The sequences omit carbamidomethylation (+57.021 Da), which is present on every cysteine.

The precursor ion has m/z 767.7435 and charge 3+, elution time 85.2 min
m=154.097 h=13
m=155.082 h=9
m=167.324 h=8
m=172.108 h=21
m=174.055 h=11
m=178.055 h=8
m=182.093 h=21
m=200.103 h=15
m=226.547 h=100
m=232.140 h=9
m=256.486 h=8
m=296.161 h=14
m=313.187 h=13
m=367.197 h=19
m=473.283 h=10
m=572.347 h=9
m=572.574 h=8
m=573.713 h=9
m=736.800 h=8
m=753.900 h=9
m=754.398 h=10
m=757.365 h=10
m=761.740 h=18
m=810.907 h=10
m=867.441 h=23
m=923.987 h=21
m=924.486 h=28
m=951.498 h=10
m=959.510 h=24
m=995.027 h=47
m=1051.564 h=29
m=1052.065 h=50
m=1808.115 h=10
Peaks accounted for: [(172.108, "a2"), (182.093, "b2-18"), (200.103, "b2"), (232.140, "y2"), (296.161, "b3-17"), (313.187, "b3"), (367.197, "b4-17"), (473.283, "y4"), (572.347, "y5"), (761.740, "precursor-18(3+)"), (810.907, "y13(2+)"), (867.441, "y14(2+)"), (923.987, "y15(2+)"), (924.486, "y15(2+) 13C"), (959.510, "y16(2+)"), (995.027, "y17(2+)"), (1051.564, "y18(2+)"), (1052.065, "y18(2+) 13C")]
Best match: QALAALIDRDFICNQVLQGR
Assignment confidence: toss-up, 45%
Runners-up: QAIAALIDRDFICNQVLQGR - toss-up, 45%
The sequence fits with Ile and with Leu.
Observed mass: 2300.209 Da

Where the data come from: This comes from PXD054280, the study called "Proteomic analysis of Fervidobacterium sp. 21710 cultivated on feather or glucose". Recorded for this sample: organism: Fervidobacterium sp; strain: DSM 21710; genome: CP126500. Cleaved with trypsin. The instrument in this experiment was Orbitrap Exploris 480.